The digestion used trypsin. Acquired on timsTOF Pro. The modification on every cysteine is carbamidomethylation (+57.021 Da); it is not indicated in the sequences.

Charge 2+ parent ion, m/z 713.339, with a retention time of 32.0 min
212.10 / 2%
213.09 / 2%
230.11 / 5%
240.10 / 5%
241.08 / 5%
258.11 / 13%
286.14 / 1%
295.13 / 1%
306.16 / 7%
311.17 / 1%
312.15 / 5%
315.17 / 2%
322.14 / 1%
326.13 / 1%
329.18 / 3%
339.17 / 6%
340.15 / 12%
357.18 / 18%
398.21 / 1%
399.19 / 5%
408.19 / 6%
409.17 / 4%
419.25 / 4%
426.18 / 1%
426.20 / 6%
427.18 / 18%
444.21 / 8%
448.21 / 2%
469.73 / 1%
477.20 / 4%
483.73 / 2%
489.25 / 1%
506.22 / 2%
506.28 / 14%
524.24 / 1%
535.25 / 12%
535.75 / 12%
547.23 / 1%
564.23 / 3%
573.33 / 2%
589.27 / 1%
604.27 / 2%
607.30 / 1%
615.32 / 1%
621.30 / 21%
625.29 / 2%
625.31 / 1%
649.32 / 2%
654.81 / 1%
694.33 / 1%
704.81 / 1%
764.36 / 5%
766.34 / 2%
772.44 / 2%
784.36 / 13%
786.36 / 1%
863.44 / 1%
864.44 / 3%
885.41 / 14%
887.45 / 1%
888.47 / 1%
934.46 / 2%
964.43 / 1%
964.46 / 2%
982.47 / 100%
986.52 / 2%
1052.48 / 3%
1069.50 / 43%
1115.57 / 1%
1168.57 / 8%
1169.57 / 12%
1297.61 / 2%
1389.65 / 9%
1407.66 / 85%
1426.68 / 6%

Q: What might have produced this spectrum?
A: QEVSPTYDSLMR
P(correct): 99%
Alternatives: n/a

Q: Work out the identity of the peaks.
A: y2 306.16 | y3 419.25 | y4 506.28 | y5 621.30 | y6 784.36 | y7 885.41 | y8 982.47 | y9 1069.50 | y9 2+ 535.25 | y10 1168.57 | y11 1297.61 | b2 258.11 | b3 357.18 | b4 444.21 | y4-NH3 489.25 | y5-NH3 604.27 | y8-H2O 964.46 | y9-NH3 1052.48 | b2-H2O 240.10 | b2-NH3 241.08 | b3-H2O 339.17 | b3-NH3 340.15 | b4-H2O 426.20 | b4-NH3 427.18 | b5-NH3 524.24 | b6-NH3 625.29 | a2 230.11 | a3 329.18 | SPT internal 286.14 | PTYD internal 477.20 | PTYDS internal 564.23 | y9 2+ isotope 535.75

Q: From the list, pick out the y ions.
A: y2, y3, y4, y5, y6, y7, y8, y9, y10 and y11.

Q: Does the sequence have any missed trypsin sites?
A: None were missed.

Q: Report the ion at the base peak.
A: m/z 982.47 is due to y8, that is, the last 8 residues (PTYDSLMR), charge 1+.